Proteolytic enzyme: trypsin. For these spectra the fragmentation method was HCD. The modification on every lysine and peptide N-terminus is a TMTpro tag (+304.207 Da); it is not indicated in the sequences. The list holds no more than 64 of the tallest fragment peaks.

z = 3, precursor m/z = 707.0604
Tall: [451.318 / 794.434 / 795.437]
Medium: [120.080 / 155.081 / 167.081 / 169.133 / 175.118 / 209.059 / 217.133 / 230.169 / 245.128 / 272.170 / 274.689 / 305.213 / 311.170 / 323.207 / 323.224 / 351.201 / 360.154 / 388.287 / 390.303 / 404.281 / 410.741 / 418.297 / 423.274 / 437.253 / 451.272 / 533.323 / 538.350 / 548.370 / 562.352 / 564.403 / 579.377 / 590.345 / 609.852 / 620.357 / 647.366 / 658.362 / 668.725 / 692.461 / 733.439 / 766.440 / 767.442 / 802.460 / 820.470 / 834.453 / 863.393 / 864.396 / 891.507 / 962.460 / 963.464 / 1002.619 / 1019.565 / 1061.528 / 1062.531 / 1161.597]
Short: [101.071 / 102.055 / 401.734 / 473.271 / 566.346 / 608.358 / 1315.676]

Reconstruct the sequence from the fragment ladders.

Precursor (3+) at m/z 707.0604: neutral mass 2118.159 Da.

Take water plus a proton (19.018) as the start and read the y series from the C-terminus:
y1 451.318: +432.300 = K(+304.21)
y2 579.377: +128.059 = Q
y3 692.461: +113.084 = L/I
From the final y ion to the full peptide (MH+): 1426.71 = a gap, not read here

b ions in order from the N-terminus, measured from a proton (1.007):
b1 418.297: +417.290 = L/I with the terminal +304.21
b2 533.323: +115.026 = D
b3 620.357: +87.034 = S
b4 733.439: +113.082 = L/I
b5 820.470: +87.031 = S
b6 891.507: +71.037 = A
b7 1019.565: +128.058 = Q

b 1019.565 plus y 692.461 differs from the neutral mass plus two protons by 408.15 = a gap, not read here

Together the steps give LDSLSAQ[gap 408.15]LQK, with each open stretch written as its mass. L stands for leucine or isoleucine, which have the same mass.

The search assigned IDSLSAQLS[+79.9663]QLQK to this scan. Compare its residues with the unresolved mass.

408.15: LS[+79.9663]Q, 408.141 by calculation
The peptide's calculated mass is 2118.158 Da.

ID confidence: very strong
Peaks accounted for:
mz,ion
101.07,immonium Q
305.21,tag ion
390.30,a1
418.30,b1
451.32,y1
533.32,b2
562.35,y2-NH3
579.38,y2
620.36,b3
692.46,y3
733.44,b4
802.46,b5-H2O
820.47,b5
891.51,b6
1002.62,y6-H3PO4
1019.57,b7